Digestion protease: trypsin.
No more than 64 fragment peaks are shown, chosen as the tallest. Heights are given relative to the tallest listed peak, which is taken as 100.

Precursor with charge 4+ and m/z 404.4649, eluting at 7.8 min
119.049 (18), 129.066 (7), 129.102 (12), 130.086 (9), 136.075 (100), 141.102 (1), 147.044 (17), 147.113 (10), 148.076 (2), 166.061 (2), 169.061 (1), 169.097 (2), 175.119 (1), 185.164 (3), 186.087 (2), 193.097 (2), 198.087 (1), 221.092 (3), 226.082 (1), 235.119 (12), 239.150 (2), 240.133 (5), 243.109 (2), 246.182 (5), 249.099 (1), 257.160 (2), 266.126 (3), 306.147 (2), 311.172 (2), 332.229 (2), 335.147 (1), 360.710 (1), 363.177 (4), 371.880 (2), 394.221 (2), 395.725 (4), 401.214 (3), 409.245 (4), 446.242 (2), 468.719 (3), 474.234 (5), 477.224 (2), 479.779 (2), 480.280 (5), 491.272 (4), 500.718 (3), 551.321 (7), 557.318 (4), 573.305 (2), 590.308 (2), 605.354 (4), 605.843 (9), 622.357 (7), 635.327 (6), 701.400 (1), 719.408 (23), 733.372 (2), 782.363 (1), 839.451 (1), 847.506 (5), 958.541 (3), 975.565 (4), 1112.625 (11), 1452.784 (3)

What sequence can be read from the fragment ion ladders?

For precursor m/z 404.4649 and charge 4+: neutral mass 1613.830 Da.

From the C-terminus, the y series, with water plus one proton (19.018) as its origin:
y1 147.113: +128.095 = K
y2 246.182: +99.069 = V
y3 409.245: +163.063 = Y
y4 480.280: +71.035 = A
y5 551.321: +71.041 = A
y6 622.357: +71.036 = A
y7 719.408: +97.051 = P
y8 847.506: +128.098 = K
y9 975.565: +128.059 = Q
y10 1112.625: +137.060 = H
Last y -> MH+ (whole peptide): 502.21 = an unresolved gap

Combined: (502.21 Da)HQKPAAAYVK. These steps give only the mass of each gap.

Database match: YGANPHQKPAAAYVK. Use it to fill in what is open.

The gap of 502.21 is YGANP, calculated 502.218.
Its calculated mass is 1613.831 Da, and the precursor gives 1613.830.

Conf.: secure
Annotation: y1 147.113, y2 246.182, y3 409.245, y4 480.280, y5 551.321, y6 622.357, y7 719.408, y8 847.506, y9 975.565, y10 1112.625, b2 221.092, y1-H2O 129.102, y1-NH3 130.086, y9-NH3 958.541, y9-NH3 2+ 479.779, a2 193.097, int. GA 129.066, int. PA-CO 141.102, int. PA 169.097, int. AN 186.087, int. PH 235.119, int. PAA 240.133, int. GAN 243.109, int. QK 257.160, int. HQ 266.126, int. AAY 306.147, int. PAAA 311.172, int. PHQ 363.177, int. HQK 394.221, int. PAAAY 474.234, int. NPHQ 477.224, int. PHQK 491.272, int. PAAAYV 573.305, imm Y 136.075